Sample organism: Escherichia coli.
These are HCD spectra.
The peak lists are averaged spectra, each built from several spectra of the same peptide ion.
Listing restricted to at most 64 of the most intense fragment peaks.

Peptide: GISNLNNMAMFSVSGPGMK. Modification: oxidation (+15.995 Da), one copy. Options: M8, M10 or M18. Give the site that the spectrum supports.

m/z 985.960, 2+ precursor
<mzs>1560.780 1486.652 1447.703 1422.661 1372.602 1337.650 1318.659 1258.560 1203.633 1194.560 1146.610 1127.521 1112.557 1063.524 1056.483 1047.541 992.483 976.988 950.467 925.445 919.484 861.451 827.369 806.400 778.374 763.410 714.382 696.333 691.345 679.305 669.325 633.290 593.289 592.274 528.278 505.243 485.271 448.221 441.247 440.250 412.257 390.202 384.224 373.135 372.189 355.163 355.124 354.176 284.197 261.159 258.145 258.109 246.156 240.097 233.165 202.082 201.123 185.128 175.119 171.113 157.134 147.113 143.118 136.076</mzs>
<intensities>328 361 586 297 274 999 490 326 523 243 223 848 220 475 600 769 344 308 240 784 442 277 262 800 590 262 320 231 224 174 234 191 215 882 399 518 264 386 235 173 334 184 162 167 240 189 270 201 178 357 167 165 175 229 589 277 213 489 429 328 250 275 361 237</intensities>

y6 at 592.274, y8 at 778.374 and y9 at 925.445 will fit M18 but will not fit M10. There is a fit between y6 at 592.274, y9 at 925.445 and y11 at 1127.521 and M18, and none between y6 at 592.274, y9 at 925.445 and y11 at 1127.521 and M8. The peptide is GISNLNNMAMFSVSGPGM(+15.99)K, with the modification on M18.

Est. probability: 99%
Interpreted peaks: y1 at 147.113; y4 at 448.221; y5 at 505.243; y6 at 592.274; y7 at 691.345; y8 at 778.374; y9 at 925.445; y10 at 1056.483; y11 at 1127.521; y12 at 1258.560; y13 at 1372.602; y14 at 1486.652; b2 at 171.113; b3 at 258.145; b4 at 372.189; b5 at 485.271; y4-64 at 384.224; y5-64 at 441.247; y6-64 at 528.278; y8-64 at 714.382; y9-64 at 861.451; y10-64 at 992.483; y11-64 at 1063.524; y12-64 at 1194.560; y14-64 at 1422.661; b4-18 at 354.176; b4-17 at 355.163; b7-17 at 696.333; b8-17 at 827.369; a2 at 143.118